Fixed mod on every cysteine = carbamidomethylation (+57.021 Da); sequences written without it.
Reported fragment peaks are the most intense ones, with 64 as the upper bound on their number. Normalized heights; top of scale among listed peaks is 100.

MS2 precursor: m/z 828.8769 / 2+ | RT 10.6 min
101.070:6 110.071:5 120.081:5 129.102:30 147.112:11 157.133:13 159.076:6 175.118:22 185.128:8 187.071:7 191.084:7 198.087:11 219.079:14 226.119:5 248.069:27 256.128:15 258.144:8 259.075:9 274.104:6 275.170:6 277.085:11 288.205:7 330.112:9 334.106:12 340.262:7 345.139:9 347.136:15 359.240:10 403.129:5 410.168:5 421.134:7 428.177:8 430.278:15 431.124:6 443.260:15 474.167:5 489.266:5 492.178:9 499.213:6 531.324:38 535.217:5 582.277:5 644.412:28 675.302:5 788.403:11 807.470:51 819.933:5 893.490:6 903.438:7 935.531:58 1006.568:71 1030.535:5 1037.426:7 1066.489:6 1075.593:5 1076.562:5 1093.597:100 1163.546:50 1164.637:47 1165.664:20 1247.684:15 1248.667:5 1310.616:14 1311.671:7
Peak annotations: 175.118 -> y1 +R | 788.403 -> y6 | 903.438 -> y7 +D | 1066.489 -> y8 +Y | 1163.546 -> y9 +P | 582.277 -> y9 2+ | 1310.616 -> y10 +F | 248.069 -> b2 +SC | 347.136 -> b3 +V | 110.071 -> immonium H | 120.081 -> immonium F
Likeliest peptide: SCVFPYDLYHAER
Posterior probability: 99%
Next best: none close
Molecular formula: C75H105N19O22S; Calculated monoisotopic mass: 1655.7402 Da; Matched intensity: 17%; Neutral mass: 1655.739 Da; Residues whose order the peaks leave open: S1-C2, L8-E12

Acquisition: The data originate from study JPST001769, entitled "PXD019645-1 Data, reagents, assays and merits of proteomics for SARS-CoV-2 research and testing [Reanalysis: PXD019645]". The protease used was trypsin. The measurements were made on Orbitrap Fusion Lumos.